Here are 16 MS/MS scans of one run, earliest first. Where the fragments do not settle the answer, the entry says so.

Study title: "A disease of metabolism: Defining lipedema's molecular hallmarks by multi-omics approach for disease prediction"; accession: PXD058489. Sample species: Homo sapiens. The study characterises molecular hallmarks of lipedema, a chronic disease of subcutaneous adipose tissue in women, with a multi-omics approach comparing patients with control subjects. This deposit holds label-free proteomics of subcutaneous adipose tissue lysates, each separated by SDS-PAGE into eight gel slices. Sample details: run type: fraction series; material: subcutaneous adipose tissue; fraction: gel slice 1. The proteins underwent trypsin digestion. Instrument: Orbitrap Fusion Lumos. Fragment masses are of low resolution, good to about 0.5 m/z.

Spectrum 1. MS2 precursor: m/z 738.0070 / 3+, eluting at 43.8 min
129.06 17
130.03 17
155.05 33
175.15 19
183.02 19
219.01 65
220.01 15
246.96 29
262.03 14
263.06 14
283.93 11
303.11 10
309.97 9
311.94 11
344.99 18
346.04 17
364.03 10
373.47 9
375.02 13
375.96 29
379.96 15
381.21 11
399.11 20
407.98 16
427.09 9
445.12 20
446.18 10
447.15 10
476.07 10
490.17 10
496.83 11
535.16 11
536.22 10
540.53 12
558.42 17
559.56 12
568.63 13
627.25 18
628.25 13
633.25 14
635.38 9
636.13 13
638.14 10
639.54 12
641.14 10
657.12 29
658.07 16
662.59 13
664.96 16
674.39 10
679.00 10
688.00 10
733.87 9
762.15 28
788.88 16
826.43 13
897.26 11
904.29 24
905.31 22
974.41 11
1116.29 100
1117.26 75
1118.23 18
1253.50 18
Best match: M[Oxidation]VEAAK[Carbamyl]GAAAHPDSEEQQQR
Certainty: 75%
Not ruled out: [Carbamyl]-M[Oxidation]VEAAKGAAAHPDSEEQQQR - 10%
The site of the modification is ambiguous.
Peak labels (first sequence): 175.15 [y1]; 303.11 [y2]; 904.29 [y7]; 1116.29 [y9]; 1253.50 [y10]; 627.25 [y10^2]; 662.59 [y11^2]; 733.87 [y13^2]; 762.15 [y14^2]; 246.96 [b2]; 375.96 [b3]; 373.47 [b7^2]; 219.01 [a2]; 344.99 [b6^2 or y5^2]; 1117.26 [y9 isotope]

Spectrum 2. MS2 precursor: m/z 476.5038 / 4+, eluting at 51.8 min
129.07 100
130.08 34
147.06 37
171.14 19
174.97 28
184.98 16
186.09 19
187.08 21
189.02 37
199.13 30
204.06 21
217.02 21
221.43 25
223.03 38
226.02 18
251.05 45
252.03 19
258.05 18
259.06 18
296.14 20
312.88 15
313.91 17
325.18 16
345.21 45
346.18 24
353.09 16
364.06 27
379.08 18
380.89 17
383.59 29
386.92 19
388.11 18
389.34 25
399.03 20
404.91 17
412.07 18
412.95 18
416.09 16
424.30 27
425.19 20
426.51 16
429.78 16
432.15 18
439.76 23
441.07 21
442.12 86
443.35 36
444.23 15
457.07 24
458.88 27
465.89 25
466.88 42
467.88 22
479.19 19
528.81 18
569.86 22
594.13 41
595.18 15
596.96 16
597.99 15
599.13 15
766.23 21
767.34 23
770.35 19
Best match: HLLDDN[Deamidated]GQDKPVKPPTK
Certainty: 95%
Formula: C83H135N23O28 | Intensity explained: 33%
Peak labels: 147.06 [y1]; 345.21 [y3]; 442.12 [y4]; 770.35 [y14^2]; 251.05 [b2]; 364.06 [b3]; 479.19 [b4]; 594.13 [b5]; 129.07 [y1-18]; 223.03 [a2]; 383.59 [b7^2 or y7^2]; 766.23 [b7 or y7]; 595.18 [b5 isotope]

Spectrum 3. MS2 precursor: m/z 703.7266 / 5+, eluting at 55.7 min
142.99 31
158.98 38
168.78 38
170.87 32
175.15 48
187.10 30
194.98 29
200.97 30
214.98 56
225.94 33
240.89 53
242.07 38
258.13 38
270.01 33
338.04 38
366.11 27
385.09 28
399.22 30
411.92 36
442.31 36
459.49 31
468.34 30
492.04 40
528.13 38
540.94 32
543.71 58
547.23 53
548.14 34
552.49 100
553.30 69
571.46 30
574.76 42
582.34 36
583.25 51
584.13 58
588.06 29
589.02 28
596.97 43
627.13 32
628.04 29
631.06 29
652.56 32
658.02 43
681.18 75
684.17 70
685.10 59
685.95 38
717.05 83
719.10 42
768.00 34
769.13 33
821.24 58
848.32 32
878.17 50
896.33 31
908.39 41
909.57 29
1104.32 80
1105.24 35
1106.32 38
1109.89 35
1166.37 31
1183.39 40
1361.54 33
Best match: none found

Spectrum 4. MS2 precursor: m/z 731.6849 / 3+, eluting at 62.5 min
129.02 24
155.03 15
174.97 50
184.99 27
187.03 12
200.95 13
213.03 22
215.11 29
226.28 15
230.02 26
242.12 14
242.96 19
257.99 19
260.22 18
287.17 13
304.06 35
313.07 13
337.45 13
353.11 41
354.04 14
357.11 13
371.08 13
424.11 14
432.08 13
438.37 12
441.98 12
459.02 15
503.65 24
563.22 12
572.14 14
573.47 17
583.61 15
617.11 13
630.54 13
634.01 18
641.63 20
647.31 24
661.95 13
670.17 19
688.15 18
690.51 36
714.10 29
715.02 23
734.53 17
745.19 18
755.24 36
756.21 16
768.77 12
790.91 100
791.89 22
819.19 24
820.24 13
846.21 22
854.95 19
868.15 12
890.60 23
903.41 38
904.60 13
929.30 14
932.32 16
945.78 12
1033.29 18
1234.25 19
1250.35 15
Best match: ELQAK[Carbamyl]AESSSDEAVADTSRR
Certainty: 80%
Peak labels: 174.97 [y1]; 260.22 [y4^2]; 438.37 [y8^2]; 647.31 [y12^2]; 432.08 [y12^3]; 690.51 [y13^2]; 755.24 [y14^2]; 790.91 [y15^2]; 242.96 [b2]; 371.08 [b3]; 745.19 [b14^2]; 932.32 [b18^2]; 215.11 [a2]; 353.11 [b3-18 or y6^2]

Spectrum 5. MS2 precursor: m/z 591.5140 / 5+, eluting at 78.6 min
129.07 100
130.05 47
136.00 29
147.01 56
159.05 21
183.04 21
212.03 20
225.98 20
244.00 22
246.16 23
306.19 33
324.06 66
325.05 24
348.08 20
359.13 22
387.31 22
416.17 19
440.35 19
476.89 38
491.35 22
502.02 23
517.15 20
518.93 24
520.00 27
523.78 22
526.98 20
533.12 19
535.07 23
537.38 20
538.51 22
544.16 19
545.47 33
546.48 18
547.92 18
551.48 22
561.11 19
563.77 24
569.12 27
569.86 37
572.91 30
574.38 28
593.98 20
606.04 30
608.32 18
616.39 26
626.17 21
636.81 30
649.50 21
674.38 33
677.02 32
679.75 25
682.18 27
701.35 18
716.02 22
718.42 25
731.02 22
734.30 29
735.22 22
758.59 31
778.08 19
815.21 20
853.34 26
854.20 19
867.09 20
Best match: DAHPNAAGKN[Deamidated]GLTPLHVAVHHNNLDIVK
Certainty: 80%
Peak labels: 147.01 [y1]; 246.16 [y2]; 359.13 [y3]; 701.35 [y6]; 815.21 [y7]; 476.89 [y8^2]; 545.47 [y9^2]; 853.34 [y15^2]; 324.06 [b3]; 535.07 [b5]; 606.04 [b6]; 677.02 [b7]; 734.30 [b8]; 574.38 [b12^2]; 129.07 [y1-18]; 517.15 [b5-18]; 159.05 [a2]

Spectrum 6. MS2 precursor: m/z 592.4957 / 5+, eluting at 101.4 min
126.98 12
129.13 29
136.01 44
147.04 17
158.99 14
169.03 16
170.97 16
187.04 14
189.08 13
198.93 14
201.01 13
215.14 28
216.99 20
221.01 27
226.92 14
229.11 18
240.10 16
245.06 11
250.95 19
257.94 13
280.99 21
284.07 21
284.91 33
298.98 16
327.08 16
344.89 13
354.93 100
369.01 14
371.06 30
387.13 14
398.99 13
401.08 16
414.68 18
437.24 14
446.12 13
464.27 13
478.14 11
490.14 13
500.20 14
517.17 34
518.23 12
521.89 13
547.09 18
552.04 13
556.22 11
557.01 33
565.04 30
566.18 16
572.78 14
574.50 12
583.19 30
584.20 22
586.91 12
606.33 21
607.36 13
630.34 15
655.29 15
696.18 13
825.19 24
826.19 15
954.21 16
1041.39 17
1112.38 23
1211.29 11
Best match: EKEPVLTSEDYGK[Carbamyl]DLVASEGLFHSHK
Certainty: 75%
Peak labels: 147.04 [y1]; 284.07 [y2]; 371.06 [y3]; 655.29 [y5]; 1041.39 [y9]; 1112.38 [y10]; 606.33 [y11^2]; 257.94 [b2]; 387.13 [b3]; 583.19 [b5]; 565.04 [b10^2]; 490.14 [y4-18]; 240.10 [b2-18]; 557.01 [y10^2 or y15^3]; 136.01 [Y immonium]

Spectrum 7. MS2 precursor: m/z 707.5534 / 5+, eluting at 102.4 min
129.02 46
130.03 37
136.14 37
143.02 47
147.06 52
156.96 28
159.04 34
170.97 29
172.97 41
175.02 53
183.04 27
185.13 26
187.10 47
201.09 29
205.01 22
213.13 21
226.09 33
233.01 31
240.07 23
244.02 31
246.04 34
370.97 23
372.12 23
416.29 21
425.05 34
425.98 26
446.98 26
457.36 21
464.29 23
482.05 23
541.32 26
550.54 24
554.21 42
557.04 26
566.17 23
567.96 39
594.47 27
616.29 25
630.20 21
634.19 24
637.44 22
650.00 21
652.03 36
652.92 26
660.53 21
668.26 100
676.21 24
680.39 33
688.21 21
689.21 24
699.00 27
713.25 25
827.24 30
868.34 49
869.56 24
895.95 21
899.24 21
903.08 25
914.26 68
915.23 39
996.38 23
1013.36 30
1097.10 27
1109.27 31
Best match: [Carbamyl]-AEKLTLSHPSDAPQIQEM[Oxidation]KEDLVSSWEHIR
Certainty: 25%
Not ruled out: AEK[Carbamyl]LTLSHPSDAPQIQEM[Oxidation]KEDLVSSWEHIR - 10%
The site of the modification is ambiguous.
Peak labels (first sequence): 175.02 [y1]; 425.05 [y3]; 213.13 [y3^2]; 554.21 [y4]; 827.24 [y6]; 914.26 [y7]; 1013.36 [y8]; 244.02 [b2]; 372.12 [b3]; 630.20 [b17^3]; 156.96 [y1-18]; 996.38 [y8-17]; 159.04 [W immonium]; 915.23 [y7 isotope]

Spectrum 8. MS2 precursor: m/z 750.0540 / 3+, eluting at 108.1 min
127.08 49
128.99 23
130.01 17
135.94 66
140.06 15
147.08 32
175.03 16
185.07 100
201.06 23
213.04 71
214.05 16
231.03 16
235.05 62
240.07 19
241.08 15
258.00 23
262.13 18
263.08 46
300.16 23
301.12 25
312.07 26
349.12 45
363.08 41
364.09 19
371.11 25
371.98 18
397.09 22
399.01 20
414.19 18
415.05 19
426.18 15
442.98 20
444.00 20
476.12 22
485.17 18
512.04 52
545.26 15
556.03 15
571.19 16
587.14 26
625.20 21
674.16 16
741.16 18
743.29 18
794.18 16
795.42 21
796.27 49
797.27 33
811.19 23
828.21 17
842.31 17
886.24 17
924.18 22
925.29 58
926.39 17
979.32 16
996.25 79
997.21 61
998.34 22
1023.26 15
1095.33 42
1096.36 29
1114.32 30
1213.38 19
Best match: unassigned

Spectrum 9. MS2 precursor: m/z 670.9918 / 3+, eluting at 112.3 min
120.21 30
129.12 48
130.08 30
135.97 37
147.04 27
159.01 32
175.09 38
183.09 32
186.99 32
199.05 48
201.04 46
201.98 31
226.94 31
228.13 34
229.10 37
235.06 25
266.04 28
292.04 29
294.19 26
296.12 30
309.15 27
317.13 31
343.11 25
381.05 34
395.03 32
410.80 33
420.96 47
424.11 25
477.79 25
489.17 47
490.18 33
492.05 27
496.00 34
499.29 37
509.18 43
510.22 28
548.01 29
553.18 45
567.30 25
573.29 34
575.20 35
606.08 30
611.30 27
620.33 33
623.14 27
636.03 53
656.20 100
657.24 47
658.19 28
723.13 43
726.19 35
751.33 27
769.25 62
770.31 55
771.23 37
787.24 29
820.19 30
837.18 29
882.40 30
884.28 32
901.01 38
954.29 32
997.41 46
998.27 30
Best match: K[Carbamyl]HEAFLLDLNSFGDSM[Oxidation]K
Certainty: 85%
Formula: C88H135N23O29S | Intensity explained: 29%
Peak labels: 147.04 [y1]; 294.19 [y2]; 381.05 [y3]; 496.00 [y4]; 553.18 [y5]; 787.24 [y7]; 309.15 [b2]; 509.18 [b4]; 769.25 [b6]; 882.40 [b7]; 997.41 [b8]; 499.29 [b8^2]; 292.04 [b2-17]; 492.05 [b4-17]; 751.33 [b6-18]; 656.20 [b5 or b11^2]; 998.27 [b8 isotope]

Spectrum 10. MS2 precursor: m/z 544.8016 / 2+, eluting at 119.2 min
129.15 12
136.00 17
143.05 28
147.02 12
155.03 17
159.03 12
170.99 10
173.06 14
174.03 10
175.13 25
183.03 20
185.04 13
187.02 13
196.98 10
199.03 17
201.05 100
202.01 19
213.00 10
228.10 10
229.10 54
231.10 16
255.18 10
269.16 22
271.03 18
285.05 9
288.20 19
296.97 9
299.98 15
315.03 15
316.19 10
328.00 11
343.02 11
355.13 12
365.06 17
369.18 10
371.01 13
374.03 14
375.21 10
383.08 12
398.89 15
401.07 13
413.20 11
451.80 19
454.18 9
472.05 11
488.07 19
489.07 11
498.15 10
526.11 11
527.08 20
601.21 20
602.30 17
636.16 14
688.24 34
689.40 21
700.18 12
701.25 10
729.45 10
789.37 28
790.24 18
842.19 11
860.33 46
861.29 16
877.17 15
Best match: N[Deamidated]LATSLAELR
Certainty: 98%
Formula: C46H81N13O17 | Intensity explained: 40%
Peak labels: 175.13 [y1]; 288.20 [y2]; 688.24 [y6]; 789.37 [y7]; 860.33 [y8]; 229.10 [b2]; 299.98 [b3]; 401.07 [b4]; 271.03 [y2-17]; 383.08 [b4-18]; 201.05 [a2]; 488.07 [y4 or b5]; 601.21 [y5 or b6]; 790.24 [y7 isotope]; 861.29 [y8 isotope]

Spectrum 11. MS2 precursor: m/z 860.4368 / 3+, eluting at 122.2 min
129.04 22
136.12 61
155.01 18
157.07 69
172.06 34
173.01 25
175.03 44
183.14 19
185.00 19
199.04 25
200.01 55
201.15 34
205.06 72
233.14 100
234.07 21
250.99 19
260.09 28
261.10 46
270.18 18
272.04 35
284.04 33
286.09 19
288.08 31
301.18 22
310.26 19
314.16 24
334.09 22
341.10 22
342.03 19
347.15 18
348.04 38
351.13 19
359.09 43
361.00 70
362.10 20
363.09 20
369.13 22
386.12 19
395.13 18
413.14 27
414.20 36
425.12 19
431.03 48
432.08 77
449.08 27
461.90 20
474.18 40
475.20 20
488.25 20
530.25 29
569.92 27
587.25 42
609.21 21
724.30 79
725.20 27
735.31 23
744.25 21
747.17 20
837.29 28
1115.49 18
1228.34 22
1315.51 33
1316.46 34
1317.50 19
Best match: TMQALPYSTVGNSNN[Deamidated]YLHLSVLR
Certainty: 20%
Not ruled out: TMQALPYSTVGN[Deamidated]SNNYLHLSVLR - 10%; TMQALPYSTVGNSN[Deamidated]NYLHLSVLR - 5%
The site of the modification is ambiguous.
Peak labels (first sequence): 175.03 [y1]; 288.08 [y2]; 474.18 [y4]; 587.25 [y5]; 724.30 [y6]; 837.29 [y7]; 1115.49 [y9]; 1316.46 [y11]; 744.25 [y13^2]; 361.00 [b3]; 432.08 [b4]; 157.07 [y1-18]; 270.18 [y2-18]; 369.13 [y3-18]; 735.31 [y13-18^2]; 205.06 [a2]; 136.12 [Y immonium]; 362.10 [b3 isotope]; 725.20 [y6 isotope]; 1317.50 [y11 isotope]

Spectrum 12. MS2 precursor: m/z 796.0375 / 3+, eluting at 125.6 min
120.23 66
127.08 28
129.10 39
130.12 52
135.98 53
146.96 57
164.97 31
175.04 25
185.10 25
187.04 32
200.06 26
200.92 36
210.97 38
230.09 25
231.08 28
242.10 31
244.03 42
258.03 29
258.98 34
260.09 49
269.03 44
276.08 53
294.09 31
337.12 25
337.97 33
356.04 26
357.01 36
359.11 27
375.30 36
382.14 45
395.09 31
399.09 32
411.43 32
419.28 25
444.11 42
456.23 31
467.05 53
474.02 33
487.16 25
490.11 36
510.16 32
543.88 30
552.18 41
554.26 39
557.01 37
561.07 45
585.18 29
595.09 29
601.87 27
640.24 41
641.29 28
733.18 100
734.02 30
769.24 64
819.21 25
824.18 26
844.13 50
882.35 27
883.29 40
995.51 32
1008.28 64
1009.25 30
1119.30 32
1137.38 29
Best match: K[Carbamyl]NLQDAENFFQFQGDADDLK
Certainty: 65%
Not ruled out: [Carbamyl]-KNLQDAENFFQFQGDADDLK - 20%
The site of the modification is ambiguous.
Peak labels (first sequence): 146.96 [y1]; 260.09 [y2]; 490.11 [y4]; 561.07 [y5]; 733.18 [y7]; 1008.28 [y9]; 399.09 [b3]; 200.06 [b3^2]; 357.01 [b6^2]; 552.18 [b9^2]; 242.10 [y2-18]; 824.18 [b7-18]; 258.03 [a2]; 734.02 [y7 isotope]; 1009.25 [y9 isotope]

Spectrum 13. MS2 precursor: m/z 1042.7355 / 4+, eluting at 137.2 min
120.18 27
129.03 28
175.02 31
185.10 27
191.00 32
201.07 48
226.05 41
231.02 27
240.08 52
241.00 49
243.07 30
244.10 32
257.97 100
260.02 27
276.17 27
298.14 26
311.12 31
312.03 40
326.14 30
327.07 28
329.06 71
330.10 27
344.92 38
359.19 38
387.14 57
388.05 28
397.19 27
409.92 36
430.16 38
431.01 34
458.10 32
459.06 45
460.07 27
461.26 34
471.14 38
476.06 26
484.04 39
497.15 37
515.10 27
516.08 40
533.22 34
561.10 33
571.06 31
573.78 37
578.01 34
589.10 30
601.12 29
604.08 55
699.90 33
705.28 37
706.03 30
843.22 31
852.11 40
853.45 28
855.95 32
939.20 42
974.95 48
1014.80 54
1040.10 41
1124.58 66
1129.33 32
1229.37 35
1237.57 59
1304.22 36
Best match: QEAFLENEDLGN[Deamidated]SLGSAEALLQKHEDFEEAFTAQEEK
Certainty: 40%
Not ruled out: QEAFLEN[Deamidated]EDLGNSLGSAEALLQKHEDFEEAFTAQEEK - 35%
The site of the modification is ambiguous.
Peak labels (first sequence): 276.17 [y2]; 533.22 [y4]; 604.08 [y5]; 705.28 [y6]; 852.11 [y7]; 1304.22 [y23^2]; 974.95 [y26^3]; 257.97 [b2]; 329.06 [b3]; 476.06 [b4]; 589.10 [b5]; 853.45 [b16^2]; 129.03 [y1-18]; 515.10 [y4-18]; 120.18 [F immonium]

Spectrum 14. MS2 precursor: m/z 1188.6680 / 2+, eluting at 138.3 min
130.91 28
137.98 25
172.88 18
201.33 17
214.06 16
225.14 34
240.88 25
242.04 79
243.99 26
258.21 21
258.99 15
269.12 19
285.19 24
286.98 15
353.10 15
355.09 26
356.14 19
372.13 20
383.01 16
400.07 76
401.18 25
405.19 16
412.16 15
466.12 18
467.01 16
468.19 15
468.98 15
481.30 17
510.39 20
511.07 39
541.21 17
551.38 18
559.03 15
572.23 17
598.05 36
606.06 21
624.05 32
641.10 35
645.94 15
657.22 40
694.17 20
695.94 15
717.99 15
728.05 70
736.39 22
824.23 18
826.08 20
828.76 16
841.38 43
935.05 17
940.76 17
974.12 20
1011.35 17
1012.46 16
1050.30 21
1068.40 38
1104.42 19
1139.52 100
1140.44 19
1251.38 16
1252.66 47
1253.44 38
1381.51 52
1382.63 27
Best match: LQLNGN[Deamidated]LQLELAQVLAQERPK
Certainty: 50%
Not ruled out: LQLN[Deamidated]GNLQLELAQVLAQERPK - 45%
The site of the modification is ambiguous.
Peak labels (first sequence): 243.99 [y2]; 400.07 [y3]; 657.22 [y5]; 841.38 [y7]; 1068.40 [y9]; 1139.52 [y10]; 1252.66 [y11]; 1381.51 [y12]; 1011.35 [y18^2]; 242.04 [b2]; 355.09 [b3]; 641.10 [b6]; 383.01 [y3-17]; 824.23 [y7-17]; 214.06 [a2]; 401.18 [y3 isotope]; 1140.44 [y10 isotope]; 1382.63 [y12 isotope]

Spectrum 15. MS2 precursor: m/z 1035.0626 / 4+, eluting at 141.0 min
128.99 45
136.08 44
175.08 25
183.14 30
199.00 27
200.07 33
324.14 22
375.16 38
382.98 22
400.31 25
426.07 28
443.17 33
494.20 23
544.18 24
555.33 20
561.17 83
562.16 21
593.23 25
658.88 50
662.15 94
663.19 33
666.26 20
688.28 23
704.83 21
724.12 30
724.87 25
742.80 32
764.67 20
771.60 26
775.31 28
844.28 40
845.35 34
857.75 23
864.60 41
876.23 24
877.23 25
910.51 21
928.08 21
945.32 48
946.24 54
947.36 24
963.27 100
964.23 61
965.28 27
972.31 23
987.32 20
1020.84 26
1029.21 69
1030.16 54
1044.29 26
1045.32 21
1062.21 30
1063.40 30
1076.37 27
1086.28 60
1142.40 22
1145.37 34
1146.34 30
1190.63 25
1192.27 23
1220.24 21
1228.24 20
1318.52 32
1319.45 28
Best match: AKNEPVDRPPVLLIANSQN[Deamidated]ILATYLSGAQVSTITPTSTR
Certainty: 35%
Not ruled out: AKNEPVDRPPVLLIAN[Deamidated]SQNILATYLSGAQVSTITPTSTR - 25%; AKNEPVDRPPVLLIANSQNILATYLSGAQVSTITPTSTR isolated at M+1 - 15%; AKNEPVDRPPVLLIANSQ[Deamidated]NILATYLSGAQVSTITPTSTR - 10%
Peak labels (first sequence): 175.08 [y1]; 561.17 [y5]; 662.15 [y6]; 775.31 [y7]; 876.23 [y8]; 963.27 [y9]; 1062.21 [y10]; 1190.63 [y11]; 1318.52 [y13]; 200.07 [b2]; 443.17 [b4]; 910.51 [b8]; 658.88 [b12^2]; 864.60 [b16^2]; 1029.21 [b19^2]; 1086.28 [b20^2]; 1142.40 [b21^2]; 426.07 [b4-17]; 136.08 [Y immonium]; 562.16 [y5 isotope]; 663.19 [y6 isotope]; 964.23 [y9 isotope]; 1319.45 [y13 isotope]

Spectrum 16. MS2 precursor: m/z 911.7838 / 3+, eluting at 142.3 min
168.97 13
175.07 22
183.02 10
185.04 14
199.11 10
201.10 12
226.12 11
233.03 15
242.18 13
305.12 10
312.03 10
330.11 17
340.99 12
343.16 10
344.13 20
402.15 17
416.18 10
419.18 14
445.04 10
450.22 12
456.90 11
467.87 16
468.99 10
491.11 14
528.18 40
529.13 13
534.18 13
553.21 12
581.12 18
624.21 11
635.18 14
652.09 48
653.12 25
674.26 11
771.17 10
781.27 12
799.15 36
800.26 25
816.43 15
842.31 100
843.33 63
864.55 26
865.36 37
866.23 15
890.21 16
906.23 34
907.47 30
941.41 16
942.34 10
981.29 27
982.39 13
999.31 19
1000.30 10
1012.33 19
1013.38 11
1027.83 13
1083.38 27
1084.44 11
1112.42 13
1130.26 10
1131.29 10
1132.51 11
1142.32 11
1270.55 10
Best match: HSQDLAFLSMLN[Deamidated]DIAAVPATAM[Oxidation]PFR
Certainty: 35%
Peak labels: 175.07 [y1]; 419.18 [y3]; 906.23 [y8]; 581.12 [b5]; 652.09 [b6]; 799.15 [b7]; 999.31 [b9]; 1130.26 [b10]; 865.36 [b16^2]; 981.29 [b9-18]; 1112.42 [b10-18]; 771.17 [a7]; 653.12 [b6 isotope]; 982.39 [b9-18 isotope]; 1000.30 [b9 isotope]